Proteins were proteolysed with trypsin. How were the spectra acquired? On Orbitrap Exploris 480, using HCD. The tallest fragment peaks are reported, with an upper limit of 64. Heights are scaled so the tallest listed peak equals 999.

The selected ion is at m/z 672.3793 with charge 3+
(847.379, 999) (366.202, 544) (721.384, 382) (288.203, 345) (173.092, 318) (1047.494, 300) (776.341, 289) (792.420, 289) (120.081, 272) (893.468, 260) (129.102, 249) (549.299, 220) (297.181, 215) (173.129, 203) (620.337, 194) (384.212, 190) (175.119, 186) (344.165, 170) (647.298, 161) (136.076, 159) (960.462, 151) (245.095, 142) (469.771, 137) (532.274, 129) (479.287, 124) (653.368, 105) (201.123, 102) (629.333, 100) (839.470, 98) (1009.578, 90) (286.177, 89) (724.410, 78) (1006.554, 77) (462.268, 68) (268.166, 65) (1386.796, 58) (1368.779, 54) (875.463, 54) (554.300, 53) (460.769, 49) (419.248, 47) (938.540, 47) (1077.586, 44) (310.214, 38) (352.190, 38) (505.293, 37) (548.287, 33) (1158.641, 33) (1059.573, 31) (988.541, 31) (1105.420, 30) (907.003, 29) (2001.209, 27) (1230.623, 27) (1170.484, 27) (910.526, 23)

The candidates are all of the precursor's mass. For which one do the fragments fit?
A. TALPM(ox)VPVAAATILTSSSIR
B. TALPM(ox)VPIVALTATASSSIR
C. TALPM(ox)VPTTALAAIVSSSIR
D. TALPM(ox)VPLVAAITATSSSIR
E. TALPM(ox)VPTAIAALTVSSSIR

B fits best.

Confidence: 0.99
What each peak is: b2 = 173.09 | y1 = 175.12 | b3-H2O = 268.17 | b3 = 286.18 | y2 = 288.20 | int VPI = 310.21 | int PM(ox)V = 344.17 | y7-H2O^2 = 352.19 | y4 = 462.27 | y5-NH3 = 532.27 | y5 = 549.30 | int PM(ox)VPI = 554.30 | y6 = 620.34 | b6 = 629.33 | int PM(ox)VPIV = 653.37 | y7 = 721.38 | y8 = 792.42 | b8 = 839.47 | y9-H2O = 875.46 | y9 = 893.47 | b9 = 938.54 | y10-H2O = 988.54 | y10 = 1006.55 | b10 = 1009.58 | y11-H2O = 1059.57 | y11 = 1077.59 | y12-H2O = 1158.64 | y14-H2O = 1368.78 | y14 = 1386.80